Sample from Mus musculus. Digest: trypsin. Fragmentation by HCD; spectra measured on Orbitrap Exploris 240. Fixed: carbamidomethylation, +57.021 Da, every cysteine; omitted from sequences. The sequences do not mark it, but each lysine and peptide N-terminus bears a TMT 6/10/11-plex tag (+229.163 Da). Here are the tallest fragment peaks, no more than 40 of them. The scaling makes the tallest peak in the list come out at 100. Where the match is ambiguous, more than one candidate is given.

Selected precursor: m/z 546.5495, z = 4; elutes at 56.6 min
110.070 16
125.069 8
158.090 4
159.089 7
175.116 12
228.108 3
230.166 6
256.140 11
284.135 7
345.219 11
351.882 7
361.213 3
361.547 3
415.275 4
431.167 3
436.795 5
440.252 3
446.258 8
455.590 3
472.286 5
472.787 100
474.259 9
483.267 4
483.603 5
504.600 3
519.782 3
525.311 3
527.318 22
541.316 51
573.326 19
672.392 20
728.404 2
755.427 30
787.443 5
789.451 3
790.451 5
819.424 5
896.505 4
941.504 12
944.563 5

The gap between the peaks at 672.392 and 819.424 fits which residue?
Observed difference: 147.032. Matching residue: methionine (M) with oxidation. Residue mass: 147.035.

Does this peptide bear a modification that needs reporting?
Yes. To be listed: oxidation on M8.

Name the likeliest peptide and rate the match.
LKEDHPWM[Oxidation]VVEGIR, confident, 99%

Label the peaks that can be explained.
110.070 = imm. H; 158.090 = y1-NH3; 159.089 = imm. W; 175.116 = y1; 230.166 = whole tag; 256.140 = int. PW-CO; 284.135 = int. PW; 345.219 = y3; 361.213 = b5^3; 361.547 = b5^3+i; 415.275 = b3^2; 431.167 = int. PWM[Oxidation]; 455.590 = b7^3; 472.787 = b4^2; 474.259 = y4; 504.600 = b8^3; 541.316 = b5^2; 573.326 = y5; 672.392 = y6; 755.427 = y7-CH4SO; 819.424 = y7; 941.504 = y8-CH4SO; 944.563 = b4

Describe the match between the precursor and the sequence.
Against the calculated m/z of 546.5566, the error is -13.1 ppm.

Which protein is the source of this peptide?
Fibronectin type III and SPRY domain-containing protein 1 (Fsd1, Q7TPM6), residues 213 to 226.

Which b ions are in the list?
b3, b4, b5, b7 and b8.